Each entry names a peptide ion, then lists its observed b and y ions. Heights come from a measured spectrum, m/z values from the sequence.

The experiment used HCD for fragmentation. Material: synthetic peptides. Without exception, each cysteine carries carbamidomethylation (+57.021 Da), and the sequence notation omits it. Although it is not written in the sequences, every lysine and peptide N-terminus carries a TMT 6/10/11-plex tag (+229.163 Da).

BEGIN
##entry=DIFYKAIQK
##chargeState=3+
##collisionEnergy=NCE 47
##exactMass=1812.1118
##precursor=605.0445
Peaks
1. (345.197) 100 [b1]
2. (458.281) 34 [b2]
3. (605.350) 27 [b3]
4. (376.276) 25 [y1]
5. (504.334) 19 [y2]
6. (688.456) 12 [y4]
7. (563.339) 11 [b5++]
8. (617.418) 10 [y3]
9. (768.413) 10 [b4]
10. (598.858) 6 [b6++]
11. (604.892) 2 [y6++]
12. (678.426) 2 [y7++]
13. (1125.671) 2 [b5]
14. (523.360) 1 [y5++]
15. (655.400) 1 [b7++]
16. (734.968) 1 [y8++]
END

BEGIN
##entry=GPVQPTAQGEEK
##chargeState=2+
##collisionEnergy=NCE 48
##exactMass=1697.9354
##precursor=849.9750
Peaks
1. (287.192) 100 [b1]
2. (483.313) 59 [b3]
3. (611.371) 50 [b4]
4. (376.276) 37 [y1]
5. (384.244) 31 [b2]
6. (505.318) 25 [y2]
7. (691.382) 20 [y4]
8. (1088.578) 7 [y8]
9. (819.441) 6 [y5]
10. (890.478) 6 [y6]
11. (634.361) 5 [y3]
12. (809.472) 5 [b6]
13. (991.526) 4 [y7]
END

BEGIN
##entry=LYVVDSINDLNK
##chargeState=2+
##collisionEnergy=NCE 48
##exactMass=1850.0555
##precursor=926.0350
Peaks
1. (343.254) 100 [b1]
2. (506.318) 63 [b2]
3. (605.386) 20 [b3]
4. (376.276) 18 [y1]
5. (819.481) 14 [b5]
6. (490.319) 11 [y2]
7. (603.403) 8 [y3]
8. (704.454) 5 [b4]
9. (906.513) 3 [b6]
10. (718.430) 2 [y4]
11. (832.473) 2 [y5]
END

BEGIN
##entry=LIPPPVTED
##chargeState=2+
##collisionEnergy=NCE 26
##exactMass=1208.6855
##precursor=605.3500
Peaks
1. (456.338) 100 [b2]
2. (846.565) 76 [b6]
3. (947.613) 28 [b7]
4. (364.135) 22 [y3]
5. (754.362) 21 [y7]
6. (553.391) 12 [b3]
7. (263.087) 7 [y2]
8. (343.254) 5 [b1]
END

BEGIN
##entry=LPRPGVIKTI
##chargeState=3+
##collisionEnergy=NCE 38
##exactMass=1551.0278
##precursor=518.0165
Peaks
1. (343.254) 100 [b1]
2. (298.708) 83 [b3++]
3. (605.398) 67 [y9++]
4. (590.407) 50 [y3]
5. (703.492) 33 [y4]
6. (233.150) 17 [y2]
7. (478.821) 17 [y7++]
8. (956.634) 17 [y7]
END

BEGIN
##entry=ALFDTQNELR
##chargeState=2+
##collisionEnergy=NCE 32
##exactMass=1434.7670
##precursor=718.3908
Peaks
1. (760.395) 100 [y6]
2. (676.387) 91 [b4]
3. (288.203) 56 [y2]
4. (301.207) 42 [b1]
5. (175.119) 37 [y1]
6. (1148.578) 35 [b8]
7. (414.291) 33 [b2]
8. (1135.574) 30 [y9]
9. (1022.490) 27 [y8]
10. (905.493) 20 [b6]
11. (561.360) 17 [b3]
12. (777.434) 14 [b5]
13. (875.422) 14 [y7]
14. (1261.663) 12 [b9]
15. (1019.536) 11 [b7]
16. (417.246) 4 [y3]
17. (659.347) 4 [y5]
18. (531.289) 3 [y4]
END

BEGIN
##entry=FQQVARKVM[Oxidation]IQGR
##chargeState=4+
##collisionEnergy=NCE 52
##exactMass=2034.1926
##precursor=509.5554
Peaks
1. (505.297) 100 [b2]
2. (377.239) 98 [b1]
3. (175.119) 72 [y1]
4. (633.356) 70 [b3]
5. (473.283) 26 [y4]
6. (232.140) 23 [y2]
7. (360.199) 21 [y3]
8. (732.424) 21 [b4]
9. (803.461) 19 [b5]
10. (480.285) 14 [b6++]
11. (959.562) 11 [b6]
12. (1076.645) 10 [y7]
13. (838.508) 5 [b10++]
14. (829.988) 4 [y12++]
15. (439.612) 3 [b7+++]
16. (472.634) 3 [b8+++]
17. (701.929) 3 [y10++]
18. (708.448) 3 [b8++]
19. (559.341) 2 [b10+++]
END

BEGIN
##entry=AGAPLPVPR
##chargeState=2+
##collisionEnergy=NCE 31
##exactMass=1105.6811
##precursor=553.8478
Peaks
1. (639.403) 100 [b5]
2. (835.524) 84 [b7]
3. (429.266) 58 [b3]
4. (678.430) 54 [y6]
5. (806.488) 44 [y8]
6. (272.172) 30 [y2]
7. (301.207) 26 [b1]
8. (468.293) 21 [y4]
9. (175.119) 18 [y1]
10. (358.229) 13 [b2]
11. (749.467) 7 [y7]
12. (526.319) 6 [b4]
13. (736.456) 5 [b6]
END

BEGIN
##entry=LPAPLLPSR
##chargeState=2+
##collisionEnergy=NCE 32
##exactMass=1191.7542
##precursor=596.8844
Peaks
1. (850.515) 100 [y8]
2. (343.254) 62 [b1]
3. (834.565) 13 [b6]
4. (721.481) 8 [b5]
5. (511.344) 7 [b3]
6. (682.425) 7 [y6]
7. (175.119) 6 [y1]
8. (359.204) 4 [y3]
9. (341.716) 3 [y6++]
10. (1018.650) 3 [b8]
11. (472.288) 2 [y4]
12. (753.462) 2 [y7]
13. (440.307) 1 [b2]
END

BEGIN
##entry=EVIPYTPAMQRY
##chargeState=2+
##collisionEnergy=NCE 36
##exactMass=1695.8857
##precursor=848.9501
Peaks
1. (458.281) 100 [b2]
2. (1126.535) 87 [y9]
3. (571.365) 77 [b3]
4. (359.213) 66 [b1]
5. (765.371) 18 [y6]
6. (1239.619) 17 [y10]
7. (1338.688) 15 [y11]
8. (932.529) 13 [b6]
9. (831.481) 10 [b5]
10. (866.419) 8 [y7]
11. (758.413) 5 [b11++]
12. (1029.482) 5 [y8]
13. (668.418) 3 [b4]
14. (1100.619) 3 [b8]
15. (182.081) 2 [y1]
16. (338.182) 2 [y2]
17. (466.241) 2 [y3]
18. (597.281) 2 [y4]
19. (668.318) 2 [y5]
20. (1231.659) 2 [b9]
21. (1359.718) 2 [b10]
END